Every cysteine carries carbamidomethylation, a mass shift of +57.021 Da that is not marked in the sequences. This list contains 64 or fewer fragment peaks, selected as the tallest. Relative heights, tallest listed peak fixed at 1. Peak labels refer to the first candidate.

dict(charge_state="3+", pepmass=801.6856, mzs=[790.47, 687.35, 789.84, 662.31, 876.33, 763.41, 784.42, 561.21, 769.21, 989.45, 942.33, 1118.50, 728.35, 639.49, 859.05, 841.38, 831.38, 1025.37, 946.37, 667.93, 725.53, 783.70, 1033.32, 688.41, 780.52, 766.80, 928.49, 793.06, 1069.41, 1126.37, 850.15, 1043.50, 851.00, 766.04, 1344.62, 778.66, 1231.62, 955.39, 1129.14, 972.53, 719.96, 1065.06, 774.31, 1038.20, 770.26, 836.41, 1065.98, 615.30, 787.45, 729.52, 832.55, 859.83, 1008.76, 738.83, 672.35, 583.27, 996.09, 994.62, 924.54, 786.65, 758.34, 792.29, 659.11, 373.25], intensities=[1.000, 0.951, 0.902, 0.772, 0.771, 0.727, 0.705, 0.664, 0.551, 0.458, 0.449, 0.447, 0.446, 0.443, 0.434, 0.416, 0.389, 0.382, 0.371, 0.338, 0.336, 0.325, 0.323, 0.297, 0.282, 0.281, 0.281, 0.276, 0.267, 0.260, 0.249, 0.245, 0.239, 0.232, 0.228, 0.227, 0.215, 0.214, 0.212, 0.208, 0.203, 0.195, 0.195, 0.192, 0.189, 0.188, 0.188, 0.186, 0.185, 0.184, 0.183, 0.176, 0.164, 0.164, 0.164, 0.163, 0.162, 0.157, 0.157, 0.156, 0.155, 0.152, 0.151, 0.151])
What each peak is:
687.35 → y5
774.31 → y6
831.38 → y7
946.37 → y8
1033.32 → y9
639.49 → y11++
667.93 → y12++
583.27 → b5
769.21 → b7
955.39 → b8
1069.41 → b9
1126.37 → b10
786.65 → b14++
859.05 → b16++
1065.06 → b19++
1129.14 → b20++
688.41 → y5 isotope
770.26 → b7 isotope
832.55 → y7 isotope
Proposed peptides:
#1 NPWGQGEWNGPFSDGSPEWQK (99%)
Modified residues: none; Theoretical neutral mass: 2402.0352 Da; Intensity explained: 29%; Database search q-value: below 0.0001; Observed mass: 2402.035 Da; Order not shown by the fragments: N1-Q5, G6-E7, P11-F12, P17-W19

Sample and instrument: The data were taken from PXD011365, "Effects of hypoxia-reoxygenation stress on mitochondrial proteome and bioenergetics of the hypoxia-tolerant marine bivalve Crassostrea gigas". The material is from Magallana gigas. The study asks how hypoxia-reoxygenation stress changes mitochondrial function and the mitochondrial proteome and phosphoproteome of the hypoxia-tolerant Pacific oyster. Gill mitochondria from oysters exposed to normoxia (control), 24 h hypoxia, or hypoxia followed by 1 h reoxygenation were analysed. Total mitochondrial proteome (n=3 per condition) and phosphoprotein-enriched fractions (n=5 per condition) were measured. Experimental condition: material: gill mitochondria; extract: phosphoprotein-enriched mitochondrial proteins. Cleaved with trypsin. Expect fragment mass errors of up to 0.5 m/z.